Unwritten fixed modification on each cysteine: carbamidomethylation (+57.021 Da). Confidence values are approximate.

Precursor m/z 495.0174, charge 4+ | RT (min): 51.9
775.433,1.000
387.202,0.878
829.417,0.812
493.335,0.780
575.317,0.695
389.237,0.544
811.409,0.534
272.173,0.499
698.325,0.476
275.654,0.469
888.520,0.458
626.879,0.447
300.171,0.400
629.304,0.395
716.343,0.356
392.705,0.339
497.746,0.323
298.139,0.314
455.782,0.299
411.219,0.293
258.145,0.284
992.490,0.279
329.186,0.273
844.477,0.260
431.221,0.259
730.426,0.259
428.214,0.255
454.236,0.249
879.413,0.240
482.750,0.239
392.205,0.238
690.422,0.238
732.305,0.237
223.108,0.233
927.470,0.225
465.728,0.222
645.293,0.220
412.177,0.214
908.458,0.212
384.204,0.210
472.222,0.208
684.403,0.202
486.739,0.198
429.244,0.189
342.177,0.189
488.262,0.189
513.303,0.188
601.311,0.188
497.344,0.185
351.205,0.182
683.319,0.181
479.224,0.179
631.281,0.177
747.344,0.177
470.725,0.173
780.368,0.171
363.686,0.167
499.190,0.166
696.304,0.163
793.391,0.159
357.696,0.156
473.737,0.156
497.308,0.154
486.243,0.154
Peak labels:
- y3, 389.237
- y4, 575.317
- y6, 775.433
- y7, 888.520
- b5, 629.304
- b7, 829.417
- b8, 992.490
- y2-H2O, 258.145
- b7-H2O, 811.409
- a5, 601.311
- int(SLW), 387.202
Peptide: KHSEFISYPISLWIEK, high
Calculated mass: 1976.0407 Da | Error: -0.1 ppm | Matched intensity: 31% | Cleavages seen: 7 of 15 | Precursor neutral mass: 1976.040 Da

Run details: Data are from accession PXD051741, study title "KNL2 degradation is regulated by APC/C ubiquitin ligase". The sample analysed here came from Arabidopsis thaliana. The study asks how the kinetochore protein KNL2 is degraded in Arabidopsis and tests the role of the APC/C ubiquitin ligase. Tagged KNL2 was affinity-purified from Arabidopsis suspension cells, and the co-purified proteins were identified by gel-based LC-MS/MS to find interaction partners, including ubiquitin-pathway proteins. Sample details: extract: IgG bead affinity purification, in-gel tryptic digest. Digestion was done with trypsin. The instrument was maXis.